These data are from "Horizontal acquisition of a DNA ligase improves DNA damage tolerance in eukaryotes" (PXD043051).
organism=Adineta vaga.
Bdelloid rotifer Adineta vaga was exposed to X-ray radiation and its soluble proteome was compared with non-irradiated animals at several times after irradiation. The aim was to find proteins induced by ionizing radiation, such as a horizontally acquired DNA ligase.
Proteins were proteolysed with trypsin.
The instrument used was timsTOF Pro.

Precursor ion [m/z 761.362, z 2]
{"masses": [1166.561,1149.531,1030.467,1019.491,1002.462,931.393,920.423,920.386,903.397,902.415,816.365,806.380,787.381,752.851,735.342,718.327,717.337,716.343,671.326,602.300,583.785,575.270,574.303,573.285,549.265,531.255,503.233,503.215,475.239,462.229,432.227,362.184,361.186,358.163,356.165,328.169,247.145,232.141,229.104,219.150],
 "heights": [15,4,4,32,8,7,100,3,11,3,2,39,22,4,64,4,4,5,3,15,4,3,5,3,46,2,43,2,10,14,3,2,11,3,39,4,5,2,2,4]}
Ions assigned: 232.141 is y2; 361.186 is y3; 462.229 is y4; 549.265 is y5; 735.342 is y6; 806.380 is y7; 920.423 is y8; 1019.491 is y9; 1166.561 is y10; 583.785 is y10++; 356.165 is b3; 503.233 is b4; 602.300 is b5; 716.343 is b6; 787.381 is b7; 531.255 is y5-H2O; 717.337 is y6-H2O; 902.415 is y8-H2O; 903.397 is y8-NH3; 1002.462 is y9-NH3; 1149.531 is y10-NH3; 575.270 is y10-NH3++; 229.104 is a2; 328.169 is a3; 475.239 is a4; 574.303 is a5; 752.851 is prec-NH3++; 219.150 is internal-VF-CO; 247.145 is internal-VF; 432.227 is internal-FVNA
Candidate peptides: {"C[Pyro-carbamidomethyl]LVFVNAWSTEGR": 0.70, "other": 0.30}
Measured neutral mass: 1520.709 Da